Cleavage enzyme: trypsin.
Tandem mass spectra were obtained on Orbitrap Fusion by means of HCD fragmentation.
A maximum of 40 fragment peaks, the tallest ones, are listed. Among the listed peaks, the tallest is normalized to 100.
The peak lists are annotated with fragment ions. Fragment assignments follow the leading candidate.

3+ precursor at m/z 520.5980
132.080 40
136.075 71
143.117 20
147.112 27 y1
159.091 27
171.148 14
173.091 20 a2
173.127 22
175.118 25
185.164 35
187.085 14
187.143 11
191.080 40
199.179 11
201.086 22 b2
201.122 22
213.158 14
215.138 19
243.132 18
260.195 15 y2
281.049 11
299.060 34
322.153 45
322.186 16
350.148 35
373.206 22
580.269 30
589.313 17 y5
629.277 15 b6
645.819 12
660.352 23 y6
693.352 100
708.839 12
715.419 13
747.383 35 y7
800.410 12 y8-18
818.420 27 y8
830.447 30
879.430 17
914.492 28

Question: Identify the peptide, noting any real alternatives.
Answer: AELEEGIASAEEAIK
Reliability: near certain

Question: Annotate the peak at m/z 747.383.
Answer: m/z 747.383: y7, the last 7 residues (SAEEAIK), charge 1+.

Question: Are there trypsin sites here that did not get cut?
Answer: None.

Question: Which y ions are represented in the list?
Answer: y1, y2, y5, y6, y7 and y8.